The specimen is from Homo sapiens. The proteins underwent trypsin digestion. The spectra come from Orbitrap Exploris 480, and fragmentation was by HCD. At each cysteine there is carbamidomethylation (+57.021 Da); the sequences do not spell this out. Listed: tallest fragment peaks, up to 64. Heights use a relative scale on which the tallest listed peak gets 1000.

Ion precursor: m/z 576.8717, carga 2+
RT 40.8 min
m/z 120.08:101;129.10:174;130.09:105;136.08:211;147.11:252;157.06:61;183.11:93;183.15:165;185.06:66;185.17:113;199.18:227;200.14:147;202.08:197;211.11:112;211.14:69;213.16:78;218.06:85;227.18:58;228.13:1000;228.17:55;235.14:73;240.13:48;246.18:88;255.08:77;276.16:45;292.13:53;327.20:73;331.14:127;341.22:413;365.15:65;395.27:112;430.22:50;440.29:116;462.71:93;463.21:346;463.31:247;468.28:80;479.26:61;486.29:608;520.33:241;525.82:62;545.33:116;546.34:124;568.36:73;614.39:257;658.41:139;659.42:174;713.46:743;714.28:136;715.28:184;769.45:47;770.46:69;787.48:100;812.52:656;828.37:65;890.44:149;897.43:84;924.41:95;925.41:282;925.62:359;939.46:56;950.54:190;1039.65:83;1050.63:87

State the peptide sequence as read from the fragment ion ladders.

Given a precursor m/z of 576.8717 and a charge of 2+, the neutral mass equals 1151.729 Da.

Beginning at water plus a proton (19.018), read the y ions from the C-terminus:
y1 147.11: +128.09 = K
y2 276.16: +129.05 = E
y4 486.29: +210.13 = a gap that may be L/I + P (this step gives no order)
y5 614.39: +128.10 = K
y6 713.46: +99.07 = V
y7 812.52: +99.06 = V
y8 925.62: +113.10 = L/I
y9 1039.65: +114.03 = N
Last y -> MH+ (whole peptide): 113.09 = L/I

b series | from N-terminus | start H+ (1.007):
b2 228.13: +227.12 = a gap that may be A + R, or L/I + N, or Q + V (this step gives no order)
b3 341.22: +113.09 = L/I
b4 440.29: +99.07 = V

These steps get as far as LNLVVK[210.13 Da]EK, leaving the gaps open. Read L as L or I.

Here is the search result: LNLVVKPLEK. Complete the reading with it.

210.13: PL, 210.137 by calculation
The whole peptide comes to 1151.728 Da, against 1151.729 measured.

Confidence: 0.99
Annotation: {"147.11": "y1+", "276.16": "y2+", "486.29": "y4+", "614.39": "y5+", "713.46": "y6+", "812.52": "y7+", "925.62": "y8+", "463.31": "y8++", "1039.65": "y9+", "520.33": "y9++", "228.13": "b2+", "341.22": "b3+", "440.29": "b4+", "129.10": "y1-H2O+", "130.09": "y1-NH3+", "468.28": "y4-H2O+", "211.11": "b2-NH3+", "200.14": "a2+", "568.36": "precursor-NH3++", "183.15": "PL-CO internal", "185.17": "LV-CO internal", "211.14": "PL internal", "213.16": "LV internal", "228.17": "VK internal", "327.20": "NLV internal"}